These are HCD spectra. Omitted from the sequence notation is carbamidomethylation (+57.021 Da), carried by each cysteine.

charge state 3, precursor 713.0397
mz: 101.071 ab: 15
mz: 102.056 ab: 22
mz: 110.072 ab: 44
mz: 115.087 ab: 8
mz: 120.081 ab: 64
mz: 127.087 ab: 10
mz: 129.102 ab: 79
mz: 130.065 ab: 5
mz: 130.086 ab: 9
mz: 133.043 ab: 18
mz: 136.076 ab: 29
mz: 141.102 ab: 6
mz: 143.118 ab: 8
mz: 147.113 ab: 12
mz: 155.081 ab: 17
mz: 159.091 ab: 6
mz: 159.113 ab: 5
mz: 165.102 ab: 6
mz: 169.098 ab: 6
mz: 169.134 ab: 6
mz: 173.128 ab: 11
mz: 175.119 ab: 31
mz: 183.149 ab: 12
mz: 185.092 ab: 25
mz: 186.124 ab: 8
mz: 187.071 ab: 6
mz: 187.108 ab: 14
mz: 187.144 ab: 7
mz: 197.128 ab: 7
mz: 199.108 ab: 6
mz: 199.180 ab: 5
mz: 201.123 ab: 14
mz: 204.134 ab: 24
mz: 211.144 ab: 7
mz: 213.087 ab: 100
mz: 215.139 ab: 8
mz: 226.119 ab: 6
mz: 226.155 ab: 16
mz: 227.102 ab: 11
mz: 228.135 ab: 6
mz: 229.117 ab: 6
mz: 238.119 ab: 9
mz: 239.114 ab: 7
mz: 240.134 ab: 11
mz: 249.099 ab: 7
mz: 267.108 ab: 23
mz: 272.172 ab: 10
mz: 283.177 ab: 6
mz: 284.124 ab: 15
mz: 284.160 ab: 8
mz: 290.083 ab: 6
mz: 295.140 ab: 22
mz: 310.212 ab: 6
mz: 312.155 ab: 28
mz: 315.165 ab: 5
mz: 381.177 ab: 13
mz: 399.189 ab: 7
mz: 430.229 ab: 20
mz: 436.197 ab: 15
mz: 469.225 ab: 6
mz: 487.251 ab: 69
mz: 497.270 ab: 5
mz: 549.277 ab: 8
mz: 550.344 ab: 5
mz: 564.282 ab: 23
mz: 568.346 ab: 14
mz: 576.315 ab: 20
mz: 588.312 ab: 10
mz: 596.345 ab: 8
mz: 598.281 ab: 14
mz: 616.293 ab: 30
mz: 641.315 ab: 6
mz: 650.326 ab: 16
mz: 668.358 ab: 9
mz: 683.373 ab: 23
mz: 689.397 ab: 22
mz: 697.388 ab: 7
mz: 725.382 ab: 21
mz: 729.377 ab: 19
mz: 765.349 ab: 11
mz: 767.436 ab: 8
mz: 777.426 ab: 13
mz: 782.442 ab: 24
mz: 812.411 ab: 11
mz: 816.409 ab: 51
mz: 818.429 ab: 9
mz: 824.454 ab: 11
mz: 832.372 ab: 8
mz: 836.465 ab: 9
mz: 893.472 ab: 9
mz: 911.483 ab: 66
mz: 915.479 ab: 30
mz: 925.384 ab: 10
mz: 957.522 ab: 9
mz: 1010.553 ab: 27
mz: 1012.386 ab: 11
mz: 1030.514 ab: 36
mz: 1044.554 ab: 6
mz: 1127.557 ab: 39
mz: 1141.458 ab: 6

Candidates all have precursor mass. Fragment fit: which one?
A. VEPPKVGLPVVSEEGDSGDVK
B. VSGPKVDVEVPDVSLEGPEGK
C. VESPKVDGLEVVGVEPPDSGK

Chosen: B (VSGPKVDVEVPDVSLEGPEGK).

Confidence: confident
Fragment matches:
mz,ion
102.056,imm E
129.102,y1-18
130.086,y1-17
147.113,y1
159.113,a2
169.098,b2-18
186.124,y2-18
187.108,b2
204.134,y2
226.119,b3-18
283.177,GPK internal
284.124,EGP internal
312.155,VPD internal
315.165,y3-18
399.189,PDVS internal
430.229,y4
487.251,y5
497.270,b10-17^2
564.282,y11^2
568.346,b6
598.281,y6-18
616.293,y6
641.315,PDVSLE internal
668.358,PKVDVE internal
683.373,b7
729.377,y7
782.442,b8
816.409,y8
893.472,b9-18
911.483,b9
915.479,y9
1010.553,b10
1030.514,y10
1127.557,y11